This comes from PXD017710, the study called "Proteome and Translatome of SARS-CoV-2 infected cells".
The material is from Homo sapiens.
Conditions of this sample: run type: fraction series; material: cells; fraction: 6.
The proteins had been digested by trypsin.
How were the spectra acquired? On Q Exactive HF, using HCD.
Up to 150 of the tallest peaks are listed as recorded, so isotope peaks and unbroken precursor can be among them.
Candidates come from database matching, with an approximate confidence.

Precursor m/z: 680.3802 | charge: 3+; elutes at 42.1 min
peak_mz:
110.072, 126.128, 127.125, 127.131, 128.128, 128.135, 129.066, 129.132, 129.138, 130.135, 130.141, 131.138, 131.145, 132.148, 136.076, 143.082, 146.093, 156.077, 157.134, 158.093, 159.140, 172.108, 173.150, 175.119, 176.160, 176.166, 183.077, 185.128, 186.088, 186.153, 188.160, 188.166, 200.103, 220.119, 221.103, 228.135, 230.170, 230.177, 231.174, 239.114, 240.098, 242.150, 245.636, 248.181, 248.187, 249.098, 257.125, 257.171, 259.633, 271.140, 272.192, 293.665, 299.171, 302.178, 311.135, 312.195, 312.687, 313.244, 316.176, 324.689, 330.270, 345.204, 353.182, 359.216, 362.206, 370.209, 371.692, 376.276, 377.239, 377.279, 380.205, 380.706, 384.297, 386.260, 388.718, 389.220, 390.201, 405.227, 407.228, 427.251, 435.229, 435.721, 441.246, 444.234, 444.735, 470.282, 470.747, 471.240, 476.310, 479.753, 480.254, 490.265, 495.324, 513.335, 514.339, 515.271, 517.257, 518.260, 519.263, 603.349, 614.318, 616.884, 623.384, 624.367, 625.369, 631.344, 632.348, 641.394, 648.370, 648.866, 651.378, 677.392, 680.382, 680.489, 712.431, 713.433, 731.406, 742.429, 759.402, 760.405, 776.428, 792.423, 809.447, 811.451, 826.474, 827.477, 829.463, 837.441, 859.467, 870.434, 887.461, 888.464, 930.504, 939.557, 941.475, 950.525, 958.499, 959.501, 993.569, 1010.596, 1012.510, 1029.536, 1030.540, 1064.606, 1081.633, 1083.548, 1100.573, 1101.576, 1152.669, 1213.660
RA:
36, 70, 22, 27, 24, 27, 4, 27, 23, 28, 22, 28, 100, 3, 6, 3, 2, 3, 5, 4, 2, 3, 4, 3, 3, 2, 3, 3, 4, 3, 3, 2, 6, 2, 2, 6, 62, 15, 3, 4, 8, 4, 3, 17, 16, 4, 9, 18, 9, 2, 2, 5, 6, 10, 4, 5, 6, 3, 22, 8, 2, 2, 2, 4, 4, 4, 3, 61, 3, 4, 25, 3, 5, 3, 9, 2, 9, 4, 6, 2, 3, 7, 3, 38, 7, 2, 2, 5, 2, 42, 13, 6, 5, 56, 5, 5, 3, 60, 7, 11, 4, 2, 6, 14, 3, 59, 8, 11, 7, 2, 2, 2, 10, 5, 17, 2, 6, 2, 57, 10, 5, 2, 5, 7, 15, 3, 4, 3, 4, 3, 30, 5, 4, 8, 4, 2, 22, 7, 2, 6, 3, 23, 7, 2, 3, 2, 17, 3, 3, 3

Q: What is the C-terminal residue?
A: Lysine, written K.

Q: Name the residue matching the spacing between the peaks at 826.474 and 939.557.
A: The spacing comes out at 113.083. That corresponds to leucine or isoleucine (L/I), residue mass 113.084.

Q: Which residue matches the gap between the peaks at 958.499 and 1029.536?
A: It works out to 71.037, which fits alanine (A) (residue mass 71.037).

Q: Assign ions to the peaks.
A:
- y1+, 376.276
- y2+, 513.335
- y2++, 257.171
- y3+, 641.394
- y4+, 712.431
- y5+, 826.474
- y6+, 939.557
- y6++, 470.282
- y7+, 1010.596
- y8+, 1081.633
- y9+, 1152.669
- b1+, 390.201
- b2+, 518.260
- b3+, 631.344
- b4+, 759.402
- b5+, 887.461
- b6+, 958.499
- b7+, 1029.536
- b8+, 1100.573
- b9+, 1213.660
- y2-H2O+, 495.324
- y3-H2O+, 623.384
- y3-NH3+, 624.367
- y3-NH3++, 312.687
- y5-NH3+, 809.447
- y5-NH3++, 405.227
- y7-NH3+, 993.569
- y8-NH3+, 1064.606
- b3-NH3+, 614.318
- b5-NH3+, 870.434
- b6-NH3+, 941.475
- b7-NH3+, 1012.510
- b8-NH3+, 1083.548
- a1+, 362.206
- a2+, 490.265
- a3+, 603.349
- a4+, 731.406
- a5+, 859.467
- a6+, 930.504
- p+++, 680.382
- internal AA, 143.082
- internal AL-CO, 157.134
- internal NA-CO, 158.093
- internal QA-CO, 172.108
- internal AL, 185.128
- internal NA, 186.088
- internal QA, 200.103
- internal LN, 228.135
- internal QL, 242.150
- internal QQ, 257.125
- internal QAA, 271.140
- internal ALN, 299.171
- internal QLQ, 370.209
- internal LQQA, 441.246
- imm(H), 110.072
- cleaved tag, 230.170
- tag reporter, 126.128
- tag reporter, 127.125
- tag reporter, 127.131
- tag reporter, 128.128
- tag reporter, 128.135
- tag reporter, 129.132
- tag reporter, 129.138
- tag reporter, 130.135
- tag reporter, 130.141
- tag reporter, 131.138
- tag reporter, 131.145
- tag reporter isotope, 132.148
- cleaved tag isotope, 231.174
- y1+ isotope, 377.279
- y2+ isotope, 514.339
- b2+ isotope, 519.263
- y3-NH3+ isotope, 625.369
- b3+ isotope, 632.348
- y4+ isotope, 713.433
- b4+ isotope, 760.405
- y5+ isotope, 827.477
- b5+ isotope, 888.464
- b6+ isotope, 959.501
- b7+ isotope, 1030.540
- b8+ isotope, 1101.576

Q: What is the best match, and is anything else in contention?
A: [TMT6plex]-C[Carbamidomethyl]QLQQAAALNAQHK[TMT6plex]
Posterior probability: 99%
Alternative assignments: none close